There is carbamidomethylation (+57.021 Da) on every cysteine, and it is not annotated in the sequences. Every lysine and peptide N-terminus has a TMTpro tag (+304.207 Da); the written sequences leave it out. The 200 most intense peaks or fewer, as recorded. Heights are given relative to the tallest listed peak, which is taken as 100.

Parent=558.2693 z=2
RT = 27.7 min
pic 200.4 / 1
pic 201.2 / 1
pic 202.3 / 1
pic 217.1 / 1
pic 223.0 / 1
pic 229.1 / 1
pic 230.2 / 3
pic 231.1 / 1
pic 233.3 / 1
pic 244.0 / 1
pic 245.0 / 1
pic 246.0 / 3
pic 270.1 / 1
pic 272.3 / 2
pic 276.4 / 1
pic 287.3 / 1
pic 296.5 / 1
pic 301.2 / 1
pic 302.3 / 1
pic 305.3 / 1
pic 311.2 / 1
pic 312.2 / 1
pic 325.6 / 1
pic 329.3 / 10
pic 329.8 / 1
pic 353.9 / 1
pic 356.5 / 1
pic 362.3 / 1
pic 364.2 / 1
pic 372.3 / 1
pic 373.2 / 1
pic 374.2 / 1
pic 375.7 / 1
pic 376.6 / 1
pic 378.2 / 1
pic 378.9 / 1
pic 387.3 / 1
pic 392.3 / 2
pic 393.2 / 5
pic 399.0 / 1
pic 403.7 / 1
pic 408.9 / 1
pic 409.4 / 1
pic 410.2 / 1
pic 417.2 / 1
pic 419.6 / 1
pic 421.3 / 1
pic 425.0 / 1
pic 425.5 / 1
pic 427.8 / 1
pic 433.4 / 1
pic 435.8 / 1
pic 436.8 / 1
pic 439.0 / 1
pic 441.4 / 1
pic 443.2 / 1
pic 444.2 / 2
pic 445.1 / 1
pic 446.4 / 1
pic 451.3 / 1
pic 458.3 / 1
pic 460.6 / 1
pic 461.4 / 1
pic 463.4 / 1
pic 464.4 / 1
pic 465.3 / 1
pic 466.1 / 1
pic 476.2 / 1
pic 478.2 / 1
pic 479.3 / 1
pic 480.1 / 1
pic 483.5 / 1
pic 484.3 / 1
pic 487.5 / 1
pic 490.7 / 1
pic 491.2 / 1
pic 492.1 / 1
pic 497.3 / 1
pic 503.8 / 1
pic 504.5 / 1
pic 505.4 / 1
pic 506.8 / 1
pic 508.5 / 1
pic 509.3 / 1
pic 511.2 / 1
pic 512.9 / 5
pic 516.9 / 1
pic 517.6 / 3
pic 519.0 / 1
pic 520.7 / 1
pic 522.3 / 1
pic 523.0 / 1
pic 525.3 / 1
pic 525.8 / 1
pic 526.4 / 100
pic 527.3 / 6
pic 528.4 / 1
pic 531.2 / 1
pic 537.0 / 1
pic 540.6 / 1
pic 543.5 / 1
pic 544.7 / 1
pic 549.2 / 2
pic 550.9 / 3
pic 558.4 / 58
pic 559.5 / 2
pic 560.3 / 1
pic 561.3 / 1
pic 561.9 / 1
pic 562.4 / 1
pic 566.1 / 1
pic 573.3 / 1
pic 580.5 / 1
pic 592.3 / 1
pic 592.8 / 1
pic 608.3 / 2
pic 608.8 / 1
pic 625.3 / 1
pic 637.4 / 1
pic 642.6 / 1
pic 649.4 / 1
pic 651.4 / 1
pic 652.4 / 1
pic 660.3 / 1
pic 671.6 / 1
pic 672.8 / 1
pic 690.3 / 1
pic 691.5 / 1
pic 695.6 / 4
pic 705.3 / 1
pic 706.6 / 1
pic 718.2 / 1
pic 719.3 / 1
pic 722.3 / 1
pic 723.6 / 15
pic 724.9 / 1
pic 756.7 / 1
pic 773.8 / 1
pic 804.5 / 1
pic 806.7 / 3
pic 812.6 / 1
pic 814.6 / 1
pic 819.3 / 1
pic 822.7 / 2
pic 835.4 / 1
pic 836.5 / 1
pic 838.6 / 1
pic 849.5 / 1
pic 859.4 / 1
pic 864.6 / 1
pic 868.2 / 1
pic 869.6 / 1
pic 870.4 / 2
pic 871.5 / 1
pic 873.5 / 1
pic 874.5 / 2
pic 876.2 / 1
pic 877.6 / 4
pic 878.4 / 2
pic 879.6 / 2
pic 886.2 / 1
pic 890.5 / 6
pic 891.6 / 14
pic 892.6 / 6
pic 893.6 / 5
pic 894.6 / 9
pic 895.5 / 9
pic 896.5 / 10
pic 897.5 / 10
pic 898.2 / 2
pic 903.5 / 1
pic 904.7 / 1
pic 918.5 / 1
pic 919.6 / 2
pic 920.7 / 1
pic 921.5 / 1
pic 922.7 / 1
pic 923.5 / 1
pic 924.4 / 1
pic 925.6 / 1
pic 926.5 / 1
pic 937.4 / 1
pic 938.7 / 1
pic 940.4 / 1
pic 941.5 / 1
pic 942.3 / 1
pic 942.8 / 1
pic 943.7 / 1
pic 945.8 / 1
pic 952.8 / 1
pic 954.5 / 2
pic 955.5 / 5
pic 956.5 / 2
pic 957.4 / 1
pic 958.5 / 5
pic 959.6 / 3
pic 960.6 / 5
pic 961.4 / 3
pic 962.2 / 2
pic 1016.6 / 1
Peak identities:
b4 723.6
y3 393.2
y2 246.0
precursor-H2O^2+ 549.2
b1 392.3
Best candidate: SSEDM[+15.9949]AR 0.90
Modifications: oxidation on M5
Elemental formula: C37[13C]7H75N11[15N]2O18S
Matched intensity: 6%
Bonds covered: 3 of 6
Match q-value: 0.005
From protein: Translation initiation factor eIF2B subunit beta (Eif2b2, Q99LD9)
Residues: 30-36
Taxon: Mus musculus
Neutral mass: 1114.524 Da
Order taken from the database: S2-D4, A6-R7

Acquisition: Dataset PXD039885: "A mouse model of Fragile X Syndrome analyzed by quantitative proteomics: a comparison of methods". The sample analysed here came from Mus musculus. Sample details: material: cerebellum; tmt mix: wild type and Fmr1 knockout. Digest: trypsin. Note that the data were acquired on Orbitrap Eclipse with HCD fragmentation. Fragment tolerance: 0.5 m/z.